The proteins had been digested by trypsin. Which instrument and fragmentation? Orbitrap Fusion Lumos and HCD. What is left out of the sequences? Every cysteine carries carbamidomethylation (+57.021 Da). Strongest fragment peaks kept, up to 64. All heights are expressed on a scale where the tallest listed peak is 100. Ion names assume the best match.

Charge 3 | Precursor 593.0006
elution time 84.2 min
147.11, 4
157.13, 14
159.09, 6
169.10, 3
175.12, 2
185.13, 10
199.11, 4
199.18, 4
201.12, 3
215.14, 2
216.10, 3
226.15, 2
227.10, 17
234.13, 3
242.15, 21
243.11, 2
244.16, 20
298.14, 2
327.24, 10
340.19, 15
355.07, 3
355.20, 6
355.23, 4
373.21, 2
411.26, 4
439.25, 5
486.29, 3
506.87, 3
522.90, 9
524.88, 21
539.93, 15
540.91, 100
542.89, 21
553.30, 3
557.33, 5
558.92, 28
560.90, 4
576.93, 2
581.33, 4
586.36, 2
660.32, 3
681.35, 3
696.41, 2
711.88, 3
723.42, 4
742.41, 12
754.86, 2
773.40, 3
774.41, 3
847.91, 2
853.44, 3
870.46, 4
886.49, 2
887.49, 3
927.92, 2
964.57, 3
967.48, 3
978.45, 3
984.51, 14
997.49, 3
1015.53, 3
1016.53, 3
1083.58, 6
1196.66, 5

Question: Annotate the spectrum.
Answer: 147.11 -> y1, 244.16 -> y2, 373.21 -> y3, 486.29 -> y4, 557.33 -> y5, 742.41 -> y7, 870.46 -> y8, 984.51 -> y9, 1083.58 -> y10, 1196.66 -> y11, 711.88 -> y13++, 185.13 -> b2, 242.15 -> b3, 355.23 -> b4, 581.33 -> b6, 226.15 -> y2-H2O, 355.20 -> y3-H2O, 853.44 -> y8-NH3, 967.48 -> y9-NH3, 157.13 -> a2, 327.24 -> a4, 340.19 -> internal-IPE, 439.25 -> internal-PELV, 553.30 -> internal-PELVN, 681.35 -> internal-PELVNQ

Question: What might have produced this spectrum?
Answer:
1. ALGIPELVNQGQALEPK - 99%

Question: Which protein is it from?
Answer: Nuclear receptor coactivator 3 (NCOA3, Q9Y6Q9), residues 1075 to 1091.